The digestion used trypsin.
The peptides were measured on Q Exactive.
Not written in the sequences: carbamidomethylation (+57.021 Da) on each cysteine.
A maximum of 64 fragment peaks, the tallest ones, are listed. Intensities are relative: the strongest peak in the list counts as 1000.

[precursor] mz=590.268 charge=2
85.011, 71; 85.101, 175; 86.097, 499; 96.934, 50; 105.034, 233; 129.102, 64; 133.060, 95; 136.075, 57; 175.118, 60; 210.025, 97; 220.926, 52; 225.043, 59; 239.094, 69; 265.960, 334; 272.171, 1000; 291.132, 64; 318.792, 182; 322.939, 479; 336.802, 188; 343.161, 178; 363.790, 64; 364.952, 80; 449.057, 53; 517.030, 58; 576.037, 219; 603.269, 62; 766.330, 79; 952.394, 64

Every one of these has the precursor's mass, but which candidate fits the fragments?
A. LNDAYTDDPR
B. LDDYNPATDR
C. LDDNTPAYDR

A; LNDAYTDDPR. b and y ions matched: 6 for A, 1 for B and 1 for C.

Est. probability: 0.99
Annotated peaks: 86.097 is immonium L/I, 136.075 is immonium Y, 175.118 is y1, 272.171 is y2, 343.161 is b3, 603.269 is y5, 766.330 is y6, 952.394 is y8